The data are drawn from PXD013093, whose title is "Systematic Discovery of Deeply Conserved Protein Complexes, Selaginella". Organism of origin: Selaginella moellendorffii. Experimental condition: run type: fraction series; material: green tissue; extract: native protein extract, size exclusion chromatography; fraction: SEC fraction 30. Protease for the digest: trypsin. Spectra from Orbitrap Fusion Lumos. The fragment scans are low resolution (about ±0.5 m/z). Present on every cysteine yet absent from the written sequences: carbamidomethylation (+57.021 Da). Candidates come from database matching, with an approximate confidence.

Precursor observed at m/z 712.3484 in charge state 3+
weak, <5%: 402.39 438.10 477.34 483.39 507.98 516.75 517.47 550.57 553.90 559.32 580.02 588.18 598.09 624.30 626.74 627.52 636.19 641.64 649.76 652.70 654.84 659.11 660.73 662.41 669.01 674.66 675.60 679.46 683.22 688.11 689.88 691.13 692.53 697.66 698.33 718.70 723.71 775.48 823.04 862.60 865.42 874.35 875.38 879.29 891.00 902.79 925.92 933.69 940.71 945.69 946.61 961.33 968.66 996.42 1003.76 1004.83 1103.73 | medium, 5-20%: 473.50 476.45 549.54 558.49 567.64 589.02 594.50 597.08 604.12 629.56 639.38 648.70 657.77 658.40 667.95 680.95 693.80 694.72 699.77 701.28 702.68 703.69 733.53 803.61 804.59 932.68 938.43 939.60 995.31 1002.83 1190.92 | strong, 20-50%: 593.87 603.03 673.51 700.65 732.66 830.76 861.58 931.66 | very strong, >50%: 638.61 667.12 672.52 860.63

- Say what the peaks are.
  476.45 y(5) | 672.52 y(7) | 803.61 y(8) | 860.63 y(9) | 931.66 y(10) | 1103.73 y(12) | 775.48 b(8) | 945.69 b(10) | 473.50 b(10)^2 | 567.64 b(12)^2 | 603.03 b(13)^2 | 638.61 b(14)^2 | 667.12 b(15)^2 | 732.66 b(16)^2 | 830.76 b(18)^2 | 593.87 b(13)-H2O^2 | 558.49 y(6)-NH3 or b(12)-H2O^2 | 477.34 y(5) 13C | 673.51 y(7) 13C | 804.59 y(8) 13C | 861.58 y(9) 13C | 932.68 y(10) 13C | 946.61 b(10) 13C

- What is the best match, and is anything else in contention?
  1. DVAGHGTHVASTAAGMPVSGANK - confident, 99%

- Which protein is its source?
  Uncharacterized protein (SELMODRAFT_443286, D8S074), residues 203 to 225 (not unique: other genes encoding it, 1).

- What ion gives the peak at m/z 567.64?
  The ion b(12)^2 gives the peak at m/z 567.64; it corresponds to the first 12 residues (DVAGHGTHVAST), charge 2+.

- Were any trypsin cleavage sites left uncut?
  No.

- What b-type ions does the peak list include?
  b8, b10, b12, b13, b14, b15, b16 and b18.